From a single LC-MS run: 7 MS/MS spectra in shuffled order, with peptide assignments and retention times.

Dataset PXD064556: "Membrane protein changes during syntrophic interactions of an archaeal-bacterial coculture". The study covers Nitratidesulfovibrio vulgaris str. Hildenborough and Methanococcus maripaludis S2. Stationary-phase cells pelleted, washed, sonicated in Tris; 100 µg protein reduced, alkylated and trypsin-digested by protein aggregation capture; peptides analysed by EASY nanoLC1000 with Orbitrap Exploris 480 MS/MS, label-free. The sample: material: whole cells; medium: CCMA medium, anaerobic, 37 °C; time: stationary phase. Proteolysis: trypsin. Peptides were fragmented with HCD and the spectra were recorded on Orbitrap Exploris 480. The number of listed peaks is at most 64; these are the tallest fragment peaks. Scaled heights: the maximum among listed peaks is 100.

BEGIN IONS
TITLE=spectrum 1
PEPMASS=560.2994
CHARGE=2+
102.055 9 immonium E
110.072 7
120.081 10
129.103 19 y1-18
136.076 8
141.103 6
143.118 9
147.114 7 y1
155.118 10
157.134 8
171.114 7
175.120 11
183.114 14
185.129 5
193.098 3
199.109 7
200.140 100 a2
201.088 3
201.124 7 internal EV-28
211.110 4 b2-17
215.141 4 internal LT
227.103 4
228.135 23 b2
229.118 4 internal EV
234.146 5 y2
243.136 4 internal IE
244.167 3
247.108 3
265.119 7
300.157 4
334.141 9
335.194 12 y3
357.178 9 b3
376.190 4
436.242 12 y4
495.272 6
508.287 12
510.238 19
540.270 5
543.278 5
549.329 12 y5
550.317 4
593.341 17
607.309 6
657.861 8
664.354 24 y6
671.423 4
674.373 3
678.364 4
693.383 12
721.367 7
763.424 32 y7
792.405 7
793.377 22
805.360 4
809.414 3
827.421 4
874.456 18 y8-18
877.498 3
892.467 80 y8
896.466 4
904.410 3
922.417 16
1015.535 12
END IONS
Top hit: NIEVDLTTSK - 0.99
Retention time: 21.6 min

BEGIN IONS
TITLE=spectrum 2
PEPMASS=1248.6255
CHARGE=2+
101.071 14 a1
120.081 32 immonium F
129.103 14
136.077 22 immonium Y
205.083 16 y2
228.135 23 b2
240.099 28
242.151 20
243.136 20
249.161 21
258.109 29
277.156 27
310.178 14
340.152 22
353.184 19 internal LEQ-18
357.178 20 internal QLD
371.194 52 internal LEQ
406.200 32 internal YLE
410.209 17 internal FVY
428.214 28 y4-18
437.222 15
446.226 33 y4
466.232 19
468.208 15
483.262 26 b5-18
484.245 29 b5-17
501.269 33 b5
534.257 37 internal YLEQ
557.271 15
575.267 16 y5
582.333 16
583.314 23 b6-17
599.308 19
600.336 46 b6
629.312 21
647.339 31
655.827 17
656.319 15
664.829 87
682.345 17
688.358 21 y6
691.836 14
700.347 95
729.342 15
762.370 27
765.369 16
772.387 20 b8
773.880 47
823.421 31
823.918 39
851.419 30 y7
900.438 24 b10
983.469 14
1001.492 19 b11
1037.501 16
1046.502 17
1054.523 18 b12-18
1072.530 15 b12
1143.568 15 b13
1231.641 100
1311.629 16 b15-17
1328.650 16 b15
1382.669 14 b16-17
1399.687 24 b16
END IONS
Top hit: QVTTAVGDGATAANAAFVYLEQLDA - 0.99
Retention time: 53.4 min

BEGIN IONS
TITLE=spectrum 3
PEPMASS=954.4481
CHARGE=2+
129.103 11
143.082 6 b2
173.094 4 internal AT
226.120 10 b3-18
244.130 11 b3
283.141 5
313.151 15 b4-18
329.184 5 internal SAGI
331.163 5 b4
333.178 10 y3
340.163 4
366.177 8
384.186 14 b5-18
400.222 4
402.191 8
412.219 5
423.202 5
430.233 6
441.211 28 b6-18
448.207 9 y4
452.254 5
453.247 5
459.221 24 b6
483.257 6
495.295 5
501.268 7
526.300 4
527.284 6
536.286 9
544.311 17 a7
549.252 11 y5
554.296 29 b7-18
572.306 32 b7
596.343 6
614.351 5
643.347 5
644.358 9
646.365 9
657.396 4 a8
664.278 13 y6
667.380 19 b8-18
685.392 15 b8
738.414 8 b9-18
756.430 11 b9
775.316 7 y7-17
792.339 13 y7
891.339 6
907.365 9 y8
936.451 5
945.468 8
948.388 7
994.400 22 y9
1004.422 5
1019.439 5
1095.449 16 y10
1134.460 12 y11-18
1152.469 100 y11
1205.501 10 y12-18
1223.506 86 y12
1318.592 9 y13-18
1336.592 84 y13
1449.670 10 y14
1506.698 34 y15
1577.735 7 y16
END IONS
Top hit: AATSAGILAGTSDQDTDKGE - 0.99
Retention time: 18.6 min

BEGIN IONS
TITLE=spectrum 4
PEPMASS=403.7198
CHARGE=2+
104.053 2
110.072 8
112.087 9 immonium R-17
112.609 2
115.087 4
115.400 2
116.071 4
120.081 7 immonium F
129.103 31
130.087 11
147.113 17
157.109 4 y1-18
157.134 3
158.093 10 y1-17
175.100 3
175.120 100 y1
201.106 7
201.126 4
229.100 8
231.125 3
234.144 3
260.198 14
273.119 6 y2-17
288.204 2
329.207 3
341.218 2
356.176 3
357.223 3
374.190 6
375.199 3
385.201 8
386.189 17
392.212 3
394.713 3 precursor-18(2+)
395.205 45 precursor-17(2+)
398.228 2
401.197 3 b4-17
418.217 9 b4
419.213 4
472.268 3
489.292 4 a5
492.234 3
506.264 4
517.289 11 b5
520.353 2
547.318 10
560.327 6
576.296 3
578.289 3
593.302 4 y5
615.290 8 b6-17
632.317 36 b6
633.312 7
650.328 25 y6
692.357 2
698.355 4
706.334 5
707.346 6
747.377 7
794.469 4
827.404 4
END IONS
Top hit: RGGFVDR - 0.99
Retention time: 8.7 min

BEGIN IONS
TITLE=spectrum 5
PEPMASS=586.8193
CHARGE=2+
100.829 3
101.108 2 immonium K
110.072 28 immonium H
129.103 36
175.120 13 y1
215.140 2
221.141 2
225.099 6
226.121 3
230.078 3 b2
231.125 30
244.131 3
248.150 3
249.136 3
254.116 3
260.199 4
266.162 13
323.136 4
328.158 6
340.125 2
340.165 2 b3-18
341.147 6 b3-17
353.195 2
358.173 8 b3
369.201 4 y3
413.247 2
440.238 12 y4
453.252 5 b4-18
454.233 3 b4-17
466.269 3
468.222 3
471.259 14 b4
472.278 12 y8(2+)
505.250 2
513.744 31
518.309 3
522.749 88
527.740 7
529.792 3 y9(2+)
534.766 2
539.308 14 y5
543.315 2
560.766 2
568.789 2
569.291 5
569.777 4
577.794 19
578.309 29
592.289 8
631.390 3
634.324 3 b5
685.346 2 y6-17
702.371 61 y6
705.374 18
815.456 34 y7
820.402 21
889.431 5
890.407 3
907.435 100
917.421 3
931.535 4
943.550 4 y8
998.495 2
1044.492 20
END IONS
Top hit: NDKIYVAGHR - 0.99
Another precursor seems to contribute: KHSDLSQMAR/2 at m/z 586.80, with b2 266.162, b3 353.195, b4 468.222, y5 592.289, y6 705.374, y7 820.402, y8 907.435, y9 1044.492
Retention time: 8.4 min

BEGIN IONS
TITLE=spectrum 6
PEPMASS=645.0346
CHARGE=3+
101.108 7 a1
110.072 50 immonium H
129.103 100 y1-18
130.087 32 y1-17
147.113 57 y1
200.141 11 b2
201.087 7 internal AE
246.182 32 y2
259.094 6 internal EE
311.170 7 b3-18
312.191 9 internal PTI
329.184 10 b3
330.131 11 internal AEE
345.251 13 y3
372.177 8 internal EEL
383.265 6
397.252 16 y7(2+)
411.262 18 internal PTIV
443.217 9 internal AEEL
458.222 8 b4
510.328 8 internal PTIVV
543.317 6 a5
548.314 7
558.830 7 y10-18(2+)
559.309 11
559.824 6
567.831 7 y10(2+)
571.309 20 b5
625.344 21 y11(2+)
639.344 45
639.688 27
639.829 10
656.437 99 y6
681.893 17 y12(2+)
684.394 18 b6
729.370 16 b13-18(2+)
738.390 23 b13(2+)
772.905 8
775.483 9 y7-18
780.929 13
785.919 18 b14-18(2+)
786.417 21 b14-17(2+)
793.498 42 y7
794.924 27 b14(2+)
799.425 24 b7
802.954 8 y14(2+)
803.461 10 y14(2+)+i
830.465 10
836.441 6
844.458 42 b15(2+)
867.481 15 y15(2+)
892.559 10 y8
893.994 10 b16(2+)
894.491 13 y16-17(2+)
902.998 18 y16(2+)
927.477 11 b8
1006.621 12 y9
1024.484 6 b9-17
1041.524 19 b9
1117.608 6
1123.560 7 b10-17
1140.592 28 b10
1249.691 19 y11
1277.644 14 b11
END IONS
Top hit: KAEELLDQNVHPTIVVK - 0.99
Retention time: 22.3 min

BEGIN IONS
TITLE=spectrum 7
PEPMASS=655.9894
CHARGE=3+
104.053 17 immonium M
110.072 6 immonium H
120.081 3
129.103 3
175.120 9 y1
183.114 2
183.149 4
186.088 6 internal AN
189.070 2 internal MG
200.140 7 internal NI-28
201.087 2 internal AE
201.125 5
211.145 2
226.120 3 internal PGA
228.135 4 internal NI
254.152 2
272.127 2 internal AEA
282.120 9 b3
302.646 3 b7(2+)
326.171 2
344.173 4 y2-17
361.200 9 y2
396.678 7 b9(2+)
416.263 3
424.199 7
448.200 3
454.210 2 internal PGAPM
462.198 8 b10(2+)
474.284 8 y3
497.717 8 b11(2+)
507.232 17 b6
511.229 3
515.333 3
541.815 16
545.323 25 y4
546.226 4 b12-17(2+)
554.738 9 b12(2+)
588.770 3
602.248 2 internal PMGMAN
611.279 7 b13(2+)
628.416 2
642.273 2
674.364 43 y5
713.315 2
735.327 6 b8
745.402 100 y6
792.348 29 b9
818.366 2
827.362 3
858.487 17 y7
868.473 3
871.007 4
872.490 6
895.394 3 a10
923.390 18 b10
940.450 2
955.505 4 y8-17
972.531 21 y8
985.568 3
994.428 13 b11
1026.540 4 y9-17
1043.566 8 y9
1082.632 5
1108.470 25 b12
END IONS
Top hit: SGHPGAPMGMANIAEALWR - 0.99
Another precursor seems to contribute: EVPLDELVALGR/2 at m/z 655.87, with b3 326.171, y4 416.263, y5 515.333, y6 628.416, y8 872.490, y9 985.568
Retention time: 38.9 min